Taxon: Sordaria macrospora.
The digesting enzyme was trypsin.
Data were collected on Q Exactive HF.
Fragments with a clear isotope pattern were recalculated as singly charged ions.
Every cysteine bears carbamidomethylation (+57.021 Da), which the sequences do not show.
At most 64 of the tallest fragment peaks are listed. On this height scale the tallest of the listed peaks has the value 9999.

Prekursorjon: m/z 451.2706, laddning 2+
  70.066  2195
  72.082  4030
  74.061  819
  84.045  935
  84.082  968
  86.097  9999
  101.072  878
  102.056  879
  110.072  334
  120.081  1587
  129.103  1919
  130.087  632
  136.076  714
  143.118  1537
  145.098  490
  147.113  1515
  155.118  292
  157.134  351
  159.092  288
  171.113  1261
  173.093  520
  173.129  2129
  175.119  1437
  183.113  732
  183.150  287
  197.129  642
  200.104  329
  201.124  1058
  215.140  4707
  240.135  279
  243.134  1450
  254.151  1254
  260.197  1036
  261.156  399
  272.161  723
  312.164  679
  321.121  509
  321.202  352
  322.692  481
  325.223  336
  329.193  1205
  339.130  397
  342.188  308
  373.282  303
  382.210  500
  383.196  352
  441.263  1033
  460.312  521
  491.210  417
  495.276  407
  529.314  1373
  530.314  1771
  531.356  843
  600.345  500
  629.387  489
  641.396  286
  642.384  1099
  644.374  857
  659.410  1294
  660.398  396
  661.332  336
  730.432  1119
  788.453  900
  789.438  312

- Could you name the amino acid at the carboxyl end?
  Lysine, i.e. K.

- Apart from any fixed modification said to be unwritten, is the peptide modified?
  Modifications to report: none.

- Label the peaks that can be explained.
  imm L/I (86.097), a2 (215.140), y1-H2O (129.103), y1 (147.113), b2 (243.134), y6 (659.410), int(ASI-H2O) (254.151), y6-NH3 (642.384), y2 (260.197), imm K-NH3 (84.082), imm E-H2O (84.045), y7 (788.453), imm E (102.056), imm Q (101.072), y5 (531.356), int(ASI) (272.161), y1-NH3 (130.087), y4 (460.312), y6-H2O++ (321.202), y3 (373.282), y6-H2O (641.396)

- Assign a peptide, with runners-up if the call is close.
  LEQASILK
Match probability: 99%